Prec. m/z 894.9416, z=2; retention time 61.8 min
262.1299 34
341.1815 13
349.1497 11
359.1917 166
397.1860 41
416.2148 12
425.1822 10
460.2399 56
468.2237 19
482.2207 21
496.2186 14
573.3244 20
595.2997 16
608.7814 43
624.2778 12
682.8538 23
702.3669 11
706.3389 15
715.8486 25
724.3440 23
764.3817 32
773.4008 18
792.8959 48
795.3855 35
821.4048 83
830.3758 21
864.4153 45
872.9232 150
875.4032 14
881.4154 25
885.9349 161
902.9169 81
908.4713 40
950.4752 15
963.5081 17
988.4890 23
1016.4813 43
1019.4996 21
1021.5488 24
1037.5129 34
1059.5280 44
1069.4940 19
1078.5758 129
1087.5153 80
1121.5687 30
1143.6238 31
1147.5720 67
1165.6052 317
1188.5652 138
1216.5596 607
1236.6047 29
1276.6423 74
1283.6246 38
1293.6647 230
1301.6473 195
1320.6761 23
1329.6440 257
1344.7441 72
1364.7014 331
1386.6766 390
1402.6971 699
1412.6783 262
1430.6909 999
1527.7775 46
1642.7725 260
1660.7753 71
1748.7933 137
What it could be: unknown
Measured neutral mass: 1787.869 Da

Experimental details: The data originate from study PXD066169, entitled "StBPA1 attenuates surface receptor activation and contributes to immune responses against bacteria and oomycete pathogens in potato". The sample was obtained from Solanum tuberosum. Digestion of the proteins employed trypsin. Instrument of acquisition: Q Exactive.